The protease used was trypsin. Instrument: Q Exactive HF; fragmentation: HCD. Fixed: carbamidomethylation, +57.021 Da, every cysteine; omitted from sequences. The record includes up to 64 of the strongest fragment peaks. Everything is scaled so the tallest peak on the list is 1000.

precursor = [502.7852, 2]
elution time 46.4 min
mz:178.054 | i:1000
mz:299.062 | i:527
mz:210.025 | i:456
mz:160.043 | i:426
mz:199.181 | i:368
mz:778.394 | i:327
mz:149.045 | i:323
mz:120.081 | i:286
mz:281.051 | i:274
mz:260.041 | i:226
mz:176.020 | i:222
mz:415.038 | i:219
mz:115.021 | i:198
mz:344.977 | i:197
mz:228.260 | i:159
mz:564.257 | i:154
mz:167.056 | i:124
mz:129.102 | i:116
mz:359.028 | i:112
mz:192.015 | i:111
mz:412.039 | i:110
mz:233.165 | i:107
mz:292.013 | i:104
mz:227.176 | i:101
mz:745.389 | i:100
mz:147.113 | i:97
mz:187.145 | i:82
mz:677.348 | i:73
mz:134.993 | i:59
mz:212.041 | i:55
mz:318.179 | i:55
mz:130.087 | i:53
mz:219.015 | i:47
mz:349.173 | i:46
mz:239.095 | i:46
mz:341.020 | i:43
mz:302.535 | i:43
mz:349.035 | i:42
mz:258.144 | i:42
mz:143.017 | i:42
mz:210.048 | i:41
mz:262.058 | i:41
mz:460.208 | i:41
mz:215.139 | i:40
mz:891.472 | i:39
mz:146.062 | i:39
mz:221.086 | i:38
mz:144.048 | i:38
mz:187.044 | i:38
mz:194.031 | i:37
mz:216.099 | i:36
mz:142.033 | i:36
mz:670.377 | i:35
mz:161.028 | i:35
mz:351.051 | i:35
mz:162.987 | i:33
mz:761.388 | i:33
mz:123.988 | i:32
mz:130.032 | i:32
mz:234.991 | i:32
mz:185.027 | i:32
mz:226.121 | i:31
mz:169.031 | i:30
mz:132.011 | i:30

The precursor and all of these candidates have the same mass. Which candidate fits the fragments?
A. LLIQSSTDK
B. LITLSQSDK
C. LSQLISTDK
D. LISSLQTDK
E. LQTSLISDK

Candidate B. The matched b and y ions number 4 for A, 7 for B, 2 for C, 4 for D and 3 for E.

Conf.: 0.99
Interpreted peaks: 129.10 is y1-18 | 130.09 is y1-17 | 147.11 is y1 | 199.18 is a2 | 227.18 is b2 | 349.17 is y3 | 460.21 is y4-17 | 564.26 is y5 | 677.35 is y6 | 778.39 is y7 | 891.47 is y8